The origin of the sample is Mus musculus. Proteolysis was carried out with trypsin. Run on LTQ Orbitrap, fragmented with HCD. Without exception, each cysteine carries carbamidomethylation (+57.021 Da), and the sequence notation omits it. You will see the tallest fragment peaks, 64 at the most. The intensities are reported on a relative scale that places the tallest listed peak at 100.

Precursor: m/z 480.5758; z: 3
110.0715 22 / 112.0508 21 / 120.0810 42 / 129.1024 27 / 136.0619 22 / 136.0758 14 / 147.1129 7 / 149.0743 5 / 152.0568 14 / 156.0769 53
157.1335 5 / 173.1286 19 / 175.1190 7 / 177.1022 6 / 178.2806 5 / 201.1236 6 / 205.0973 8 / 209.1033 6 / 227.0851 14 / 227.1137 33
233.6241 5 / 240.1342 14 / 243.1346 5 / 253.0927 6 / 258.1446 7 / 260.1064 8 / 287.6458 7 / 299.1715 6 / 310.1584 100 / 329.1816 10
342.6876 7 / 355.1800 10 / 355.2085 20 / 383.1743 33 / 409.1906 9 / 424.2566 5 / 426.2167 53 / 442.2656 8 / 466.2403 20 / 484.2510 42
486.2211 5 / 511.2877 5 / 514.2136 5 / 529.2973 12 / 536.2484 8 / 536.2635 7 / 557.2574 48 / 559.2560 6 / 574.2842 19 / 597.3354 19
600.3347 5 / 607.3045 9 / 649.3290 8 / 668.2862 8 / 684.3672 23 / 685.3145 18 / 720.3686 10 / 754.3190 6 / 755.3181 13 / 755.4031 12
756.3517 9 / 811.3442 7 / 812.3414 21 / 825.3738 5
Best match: AK(+226.08)MQASIEKAH
ID confidence: 0.70
Observed mass: 1438.706 Da
Ion assignments:
110.0715 22 imm H / 112.0508 21 unassigned / 120.0810 42 unassigned / 129.1024 27 unassigned / 136.0619 22 unassigned / 136.0758 14 unassigned / 147.1129 7 unassigned / 149.0743 5 unassigned / 152.0568 14 unassigned / 156.0769 53 y1+
157.1335 5 unassigned / 173.1286 19 int(SI-CO) / 175.1190 7 unassigned / 177.1022 6 unassigned / 178.2806 5 unassigned / 201.1236 6 int(SI) / 205.0973 8 b2-NH3++ / 209.1033 6 y2-H2O+ / 227.0851 14 unassigned / 227.1137 33 y2+
233.6241 5 y4-H2O++ / 240.1342 14 int(EK-H2O) / 243.1346 5 int(IE) / 253.0927 6 unassigned / 258.1446 7 int(EK) / 260.1064 8 int(MQ) / 287.6458 7 unassigned / 299.1715 6 y5++ / 310.1584 100 unassigned / 329.1816 10 int(EKA)
342.6876 7 y6++ / 355.1800 10 unassigned / 355.2085 20 y3+ / 383.1743 33 unassigned / 409.1906 9 b2-NH3+ / 424.2566 5 unassigned / 426.2167 53 b2+ / 442.2656 8 int(IEKA) / 466.2403 20 y4-H2O+ / 484.2510 42 y4+
486.2211 5 int(K(+226.08)M) / 511.2877 5 unassigned / 514.2136 5 unassigned / 529.2973 12 unassigned / 536.2484 8 unassigned / 536.2635 7 unassigned / 557.2574 48 b3+ / 559.2560 6 unassigned / 574.2842 19 unassigned / 597.3354 19 y5+
600.3347 5 unassigned / 607.3045 9 b9++ / 649.3290 8 unassigned / 668.2862 8 b4-NH3+ / 684.3672 23 y6+ / 685.3145 18 b4+ / 720.3686 10 unassigned / 754.3190 6 unassigned / 755.3181 13 unassigned / 755.4031 12 y7+
756.3517 9 b5+ / 811.3442 7 unassigned / 812.3414 21 unassigned / 825.3738 5 b6-H2O+